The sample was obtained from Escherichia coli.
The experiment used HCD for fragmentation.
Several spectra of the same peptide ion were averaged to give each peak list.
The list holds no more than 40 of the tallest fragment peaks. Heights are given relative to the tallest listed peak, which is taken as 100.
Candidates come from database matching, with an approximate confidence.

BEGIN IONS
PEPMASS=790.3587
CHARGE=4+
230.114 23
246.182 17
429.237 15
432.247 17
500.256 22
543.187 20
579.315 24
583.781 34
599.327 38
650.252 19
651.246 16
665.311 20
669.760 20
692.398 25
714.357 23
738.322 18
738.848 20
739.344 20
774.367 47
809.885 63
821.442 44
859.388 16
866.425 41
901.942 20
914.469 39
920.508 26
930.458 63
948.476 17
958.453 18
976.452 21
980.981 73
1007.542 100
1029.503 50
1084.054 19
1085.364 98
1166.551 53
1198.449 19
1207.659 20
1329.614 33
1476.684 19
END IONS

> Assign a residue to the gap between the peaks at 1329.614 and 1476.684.
The two peaks differ by 147.070; this matches phenylalanine (F), residue mass 147.068.

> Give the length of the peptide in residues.
Number of residues: 29.

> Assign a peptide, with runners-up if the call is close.
1. DSHPMAVM(ox)C(pyrocam)GITGALAAFYHDSLDVNNPR (95%)

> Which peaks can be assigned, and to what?
980.981,y18++
809.885,y14++
930.458,y17++
1166.551,y10+
1029.503,y9+
774.367,y13++
866.425,y15++
914.469,y8+
599.327,y5+
583.781,y10++
1329.614,y11+
714.357,y6+
230.114,internal TGA
500.256,y4+
739.344,y12++ isotope
738.848,y12++
665.311,y11++
543.187,b10++
669.760,b13-H2O++
901.942,y16++
1198.449,b11+
1476.684,y12+
650.252,b12++
738.322,b7+

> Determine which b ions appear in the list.
b7, b10, b11 and b12.

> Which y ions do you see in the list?
y4, y5, y6, y8, y9, y10, y11, y12, y13, y14, y15, y16, y17 and y18.

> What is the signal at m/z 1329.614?
The identity of the m/z 1329.614 peak is y11+: the last 11 residues (YHDSLDVNNPR), charge 1+.

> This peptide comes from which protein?
Citrate synthase (gltA, P0ABH7), residues 128 to 156.